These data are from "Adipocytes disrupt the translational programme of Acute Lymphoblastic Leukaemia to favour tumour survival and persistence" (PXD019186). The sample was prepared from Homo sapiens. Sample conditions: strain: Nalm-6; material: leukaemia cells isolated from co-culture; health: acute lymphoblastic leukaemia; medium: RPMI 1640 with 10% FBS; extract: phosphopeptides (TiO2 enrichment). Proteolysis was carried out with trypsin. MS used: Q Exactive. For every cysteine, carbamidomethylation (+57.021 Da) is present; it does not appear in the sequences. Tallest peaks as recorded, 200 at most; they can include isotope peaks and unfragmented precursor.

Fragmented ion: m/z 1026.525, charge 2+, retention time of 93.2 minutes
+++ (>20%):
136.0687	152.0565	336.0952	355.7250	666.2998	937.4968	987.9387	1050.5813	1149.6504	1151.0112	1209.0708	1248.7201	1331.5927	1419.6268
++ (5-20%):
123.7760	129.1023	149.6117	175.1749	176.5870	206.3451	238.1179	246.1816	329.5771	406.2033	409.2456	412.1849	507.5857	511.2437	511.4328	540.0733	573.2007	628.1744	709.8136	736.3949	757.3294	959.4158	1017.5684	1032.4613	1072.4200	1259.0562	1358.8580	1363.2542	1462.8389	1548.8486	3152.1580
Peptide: PAS(ph)PASNVVVLPSGSTVYVK - 0.90
Molecular formula: C89H147N22O31P
Backbone bonds with an ion: 8 of 19
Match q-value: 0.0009
Source protein: BRCA2-interacting transcriptional repressor EMSY (EMSY, Q7Z589)
Observed mass: 2051.035 Da
Residues whose order the peaks leave open: P1-S3, P4-A5, S6-V8, P12-V17, V19-K20
Fragment annotation: 246.1816 y2, 409.2456 y3, 937.4968 y9, 1050.5813 y10, 1149.6504 y11, 1248.7201 y12, 1548.8486 y15, 336.0952 b3, 129.1023 y1-H2O, 238.1179 b3-H3PO4, 573.2007 b6-H2O, 1017.5684 b11-H3PO4